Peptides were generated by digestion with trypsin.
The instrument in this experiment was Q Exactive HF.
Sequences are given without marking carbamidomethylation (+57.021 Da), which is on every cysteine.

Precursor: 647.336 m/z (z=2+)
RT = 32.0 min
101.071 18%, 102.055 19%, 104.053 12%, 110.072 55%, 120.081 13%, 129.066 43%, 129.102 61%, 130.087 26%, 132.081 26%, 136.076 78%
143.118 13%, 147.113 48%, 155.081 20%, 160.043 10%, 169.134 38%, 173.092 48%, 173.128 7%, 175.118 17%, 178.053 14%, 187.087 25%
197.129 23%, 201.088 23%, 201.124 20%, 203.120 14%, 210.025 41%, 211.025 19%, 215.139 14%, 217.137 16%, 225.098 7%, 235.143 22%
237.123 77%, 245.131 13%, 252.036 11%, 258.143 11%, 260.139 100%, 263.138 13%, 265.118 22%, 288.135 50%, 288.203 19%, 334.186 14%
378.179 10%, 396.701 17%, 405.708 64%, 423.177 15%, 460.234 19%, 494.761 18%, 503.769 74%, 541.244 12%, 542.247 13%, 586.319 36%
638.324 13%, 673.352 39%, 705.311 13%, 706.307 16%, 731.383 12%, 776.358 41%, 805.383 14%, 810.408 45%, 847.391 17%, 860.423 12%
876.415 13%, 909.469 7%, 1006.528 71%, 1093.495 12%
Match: TWPVHSPNVEK
Probability correct: 99%
Next best: none
Mods: none
Formula: C59H88N16O17
Theoretical neutral mass: 1292.6513 Da
Intensity explained: 45%
Bonds covered: 6 of 10
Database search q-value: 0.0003
Measured neutral mass: 1292.657 Da
Order not shown by the fragments: T1-W2, P7-E10
Ion assignments: 260.139 -> a2+ | 503.769 -> y9++ | 1006.528 -> y9+ | 405.708 -> y7++ | 129.102 -> y1-H2O+ | 110.072 -> imm H | 288.135 -> b2+ | 147.113 -> y1+ | 810.408 -> y7+ | 673.352 -> y6+ | 586.319 -> y5+ | 130.087 -> y1-NH3+ | 102.055 -> imm E | 494.761 -> y9-H2O++ | 396.701 -> y7-H2O++ | 334.186 -> internal-PVH | 638.324 -> prec-H2O++ | 258.143 -> y2-H2O+ | 909.469 -> y8+